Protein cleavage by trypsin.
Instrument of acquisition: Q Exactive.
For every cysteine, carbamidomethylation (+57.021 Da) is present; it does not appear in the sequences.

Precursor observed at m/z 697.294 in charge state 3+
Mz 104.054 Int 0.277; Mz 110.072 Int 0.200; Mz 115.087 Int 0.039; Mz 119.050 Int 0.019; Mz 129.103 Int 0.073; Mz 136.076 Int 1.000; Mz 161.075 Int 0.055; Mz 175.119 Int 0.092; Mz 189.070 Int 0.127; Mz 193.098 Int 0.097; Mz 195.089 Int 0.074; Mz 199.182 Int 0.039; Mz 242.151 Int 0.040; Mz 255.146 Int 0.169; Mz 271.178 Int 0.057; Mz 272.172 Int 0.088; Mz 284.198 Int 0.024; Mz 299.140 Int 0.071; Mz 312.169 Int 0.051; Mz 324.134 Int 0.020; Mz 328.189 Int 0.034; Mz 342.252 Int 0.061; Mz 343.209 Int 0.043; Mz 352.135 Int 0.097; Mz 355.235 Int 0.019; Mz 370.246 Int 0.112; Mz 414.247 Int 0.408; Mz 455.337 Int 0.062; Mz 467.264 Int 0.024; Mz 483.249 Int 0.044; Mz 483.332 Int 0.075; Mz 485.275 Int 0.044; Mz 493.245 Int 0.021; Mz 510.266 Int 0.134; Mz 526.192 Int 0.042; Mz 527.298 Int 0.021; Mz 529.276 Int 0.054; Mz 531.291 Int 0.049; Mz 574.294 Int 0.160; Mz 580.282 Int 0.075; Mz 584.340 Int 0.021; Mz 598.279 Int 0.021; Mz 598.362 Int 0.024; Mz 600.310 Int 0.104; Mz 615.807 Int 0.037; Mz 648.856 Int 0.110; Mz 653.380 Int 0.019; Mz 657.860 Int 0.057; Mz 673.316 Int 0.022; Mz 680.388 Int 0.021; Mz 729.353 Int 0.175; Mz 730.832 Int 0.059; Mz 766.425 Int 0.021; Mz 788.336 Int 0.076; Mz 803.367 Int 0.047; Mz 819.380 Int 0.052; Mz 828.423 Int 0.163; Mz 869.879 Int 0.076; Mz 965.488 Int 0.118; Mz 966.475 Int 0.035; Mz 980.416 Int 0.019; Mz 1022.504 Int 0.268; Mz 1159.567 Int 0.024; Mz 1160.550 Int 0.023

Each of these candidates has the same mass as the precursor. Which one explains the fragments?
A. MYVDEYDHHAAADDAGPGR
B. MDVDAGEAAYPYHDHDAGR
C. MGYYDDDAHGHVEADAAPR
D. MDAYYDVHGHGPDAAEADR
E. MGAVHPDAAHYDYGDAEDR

Pick C, MGYYDDDAHGHVEADAAPR. Matches among the b and y ions: 1 for A, 1 for B, 20 for C, 1 for D and 2 for E.

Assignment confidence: firm
Interpreted peaks: 104.054 [imm. M], 110.072 [imm. H], 136.076 [imm. Y], 161.075 [a2], 175.119 [y1], 189.070 [b2], 195.089 [int. HG], 255.146 [y2-NH3], 272.172 [y2], 324.134 [a3], 343.209 [y3], 352.135 [b3], 414.247 [y4], 483.249 [y9++], 529.276 [y5], 580.282 [y11++], 600.310 [y6], 615.807 [y12++], 673.316 [y13++], 729.353 [y7], 730.832 [y14++], 788.336 [y15++], 828.423 [y8], 869.879 [y16++], 965.488 [y9], 1022.504 [y10], 1159.567 [y11]